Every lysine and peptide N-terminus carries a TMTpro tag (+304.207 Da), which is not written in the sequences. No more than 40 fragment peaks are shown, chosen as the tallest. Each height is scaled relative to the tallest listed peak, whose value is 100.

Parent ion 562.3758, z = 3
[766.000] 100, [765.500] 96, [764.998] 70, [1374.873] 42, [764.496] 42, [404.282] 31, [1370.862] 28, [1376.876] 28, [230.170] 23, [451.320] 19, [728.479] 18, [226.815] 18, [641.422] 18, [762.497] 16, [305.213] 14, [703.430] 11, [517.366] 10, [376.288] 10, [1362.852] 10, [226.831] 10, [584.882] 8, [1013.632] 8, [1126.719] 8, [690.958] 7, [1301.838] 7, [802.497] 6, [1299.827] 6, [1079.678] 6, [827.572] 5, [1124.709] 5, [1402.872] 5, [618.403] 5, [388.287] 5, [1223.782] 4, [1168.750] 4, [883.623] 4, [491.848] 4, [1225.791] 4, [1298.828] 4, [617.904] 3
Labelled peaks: {"305.213": "cleaved tag", "376.288": "a1", "404.282": "b1", "451.320": "y1", "491.848": "y3²⁺", "517.366": "b2", "584.882": "y5²⁺", "617.904": "b6²⁺", "618.403": "b6²⁺ isotope", "641.422": "y6²⁺", "703.430": "b4", "802.497": "b5", "883.623": "y2", "1168.750": "y5"}
Shortlist: {"VLGEVKK": "99%"}
Modified residues: only the fixed ones | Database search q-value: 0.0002 | Neutral mass: 1684.106 Da

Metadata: Digestion was done with trypsin. The instrument was Orbitrap Fusion Lumos.